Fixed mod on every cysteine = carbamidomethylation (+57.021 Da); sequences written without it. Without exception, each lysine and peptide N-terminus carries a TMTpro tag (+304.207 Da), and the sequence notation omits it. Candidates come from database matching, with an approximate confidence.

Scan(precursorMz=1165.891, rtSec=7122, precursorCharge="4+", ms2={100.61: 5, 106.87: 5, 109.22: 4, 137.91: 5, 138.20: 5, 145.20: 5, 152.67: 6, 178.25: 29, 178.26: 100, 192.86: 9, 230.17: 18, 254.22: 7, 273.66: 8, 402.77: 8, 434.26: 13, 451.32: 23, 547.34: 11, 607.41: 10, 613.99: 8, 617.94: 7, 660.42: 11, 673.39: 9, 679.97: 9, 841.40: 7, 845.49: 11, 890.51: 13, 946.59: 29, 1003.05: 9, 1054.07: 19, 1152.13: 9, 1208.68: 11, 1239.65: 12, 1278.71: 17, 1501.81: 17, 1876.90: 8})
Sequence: ELLTEFGYKGEETPVIVGSALCALEQRDPELGVK
Probability correct: 90%
Theoretical neutral mass: 4659.5291 Da; Matched intensity: 35%; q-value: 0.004; From protein: Elongation factor Tu, mitochondrial (Tufm, Q8BFR5); Neutral mass: 4659.535 Da; Order taken from the database: T4-E5, F6-K9, G10-E12, T13-C22, A23-E25, Q26-D28, P29-L31, G32-V33
Fragment matches:
- y1, 451.32
- y3, 607.41
- y6, 946.59
- y9^2+, 673.39
- b1, 434.26
- b2, 547.34
- b3, 660.42
- b5, 890.51
- b9^2+, 845.49
- b12^2+, 1003.05
- b22^2+, 1501.81
- b8-H2O, 1239.65

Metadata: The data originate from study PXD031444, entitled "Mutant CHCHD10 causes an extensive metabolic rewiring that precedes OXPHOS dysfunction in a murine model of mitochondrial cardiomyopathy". Material from Mus musculus was analysed. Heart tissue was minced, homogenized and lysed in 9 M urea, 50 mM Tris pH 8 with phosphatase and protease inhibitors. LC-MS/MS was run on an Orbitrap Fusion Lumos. Enzyme: trypsin. Instrument = Orbitrap Fusion Lumos; fragmentation = HCD.